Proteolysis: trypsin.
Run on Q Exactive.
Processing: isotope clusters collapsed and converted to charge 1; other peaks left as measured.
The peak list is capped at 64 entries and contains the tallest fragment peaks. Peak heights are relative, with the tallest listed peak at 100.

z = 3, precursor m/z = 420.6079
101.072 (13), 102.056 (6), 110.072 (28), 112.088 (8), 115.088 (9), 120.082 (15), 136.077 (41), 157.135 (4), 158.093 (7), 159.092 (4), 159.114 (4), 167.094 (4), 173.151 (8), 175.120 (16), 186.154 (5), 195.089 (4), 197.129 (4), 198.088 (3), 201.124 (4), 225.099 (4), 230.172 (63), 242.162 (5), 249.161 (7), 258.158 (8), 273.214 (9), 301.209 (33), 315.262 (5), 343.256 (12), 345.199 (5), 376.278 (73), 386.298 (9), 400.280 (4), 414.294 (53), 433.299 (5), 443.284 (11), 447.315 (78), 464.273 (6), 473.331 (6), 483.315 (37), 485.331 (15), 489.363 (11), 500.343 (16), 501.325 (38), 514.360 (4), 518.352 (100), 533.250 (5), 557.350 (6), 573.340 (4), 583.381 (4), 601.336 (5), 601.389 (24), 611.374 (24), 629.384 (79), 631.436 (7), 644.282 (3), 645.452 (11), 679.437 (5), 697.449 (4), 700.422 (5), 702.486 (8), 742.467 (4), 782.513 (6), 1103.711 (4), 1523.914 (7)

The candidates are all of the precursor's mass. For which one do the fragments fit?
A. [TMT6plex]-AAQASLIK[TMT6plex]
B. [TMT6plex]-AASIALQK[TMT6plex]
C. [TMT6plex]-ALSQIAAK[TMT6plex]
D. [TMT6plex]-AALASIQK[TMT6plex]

C fits best. Number of matched b and y ions: 3 for A, 2 for B, 9 for C and 3 for D.

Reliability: 0.90
Alternative assignments: [TMT6plex]-ALSQLAAK[TMT6plex], 0.10
Peak assignments under the best match:
y3 518.352
b4 629.384
y2 447.315
y1 376.278
cleaved tag 230.172
b2 414.294
b3 501.325
b3-18 483.315
b1 301.209
a4 601.389
b4-18 611.374
y3-18 500.343
immonium Q 101.072
a2 386.298
a1 273.214
y4 631.436
a3 473.331
LS internal 201.124
b5 742.467